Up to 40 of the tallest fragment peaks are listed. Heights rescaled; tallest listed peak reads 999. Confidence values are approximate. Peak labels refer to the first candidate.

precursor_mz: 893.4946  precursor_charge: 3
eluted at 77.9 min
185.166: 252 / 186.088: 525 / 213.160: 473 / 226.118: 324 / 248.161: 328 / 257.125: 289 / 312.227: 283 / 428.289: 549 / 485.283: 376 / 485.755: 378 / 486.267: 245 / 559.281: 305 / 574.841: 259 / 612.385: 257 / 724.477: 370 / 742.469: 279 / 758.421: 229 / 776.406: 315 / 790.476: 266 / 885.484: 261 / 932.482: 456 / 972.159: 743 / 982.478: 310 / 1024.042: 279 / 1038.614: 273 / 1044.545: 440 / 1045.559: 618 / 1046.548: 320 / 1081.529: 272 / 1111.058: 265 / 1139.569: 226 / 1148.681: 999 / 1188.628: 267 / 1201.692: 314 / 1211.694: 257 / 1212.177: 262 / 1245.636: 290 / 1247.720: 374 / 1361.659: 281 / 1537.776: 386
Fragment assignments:
186.088: b2
257.125: b3
428.289: y4
574.841: y11²⁺
724.477: y7
790.476: y15²⁺
1081.529: b10-H2O
1148.681: y11
1211.694: y22²⁺
Likeliest peptide: NAAENMLEILGFKVPQAQPAKPALK, 90%
Modifications: none
Monoisotopic mass: 2677.4625 Da
Explained intensity: 27%
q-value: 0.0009
Source protein: Double-stranded RNA-binding protein Staufen homolog 1 (Stau1, Q9Z108)
Organism: Mus musculus
Precursor neutral mass: 2677.462 Da
Order not shown by the fragments: N1-A2, E4-L10, G11-V14, P15-Q18, P19-K21, P22-K25

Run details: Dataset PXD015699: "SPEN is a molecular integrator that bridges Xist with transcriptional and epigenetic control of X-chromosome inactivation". The origin of the sample is Mus musculus. Experimental condition: material: nuclear extract; extract: GFP-trap immunoprecipitate. The protein sample was treated with trypsin for digestion. Instrument = Q Exactive HF-X; fragmentation = HCD.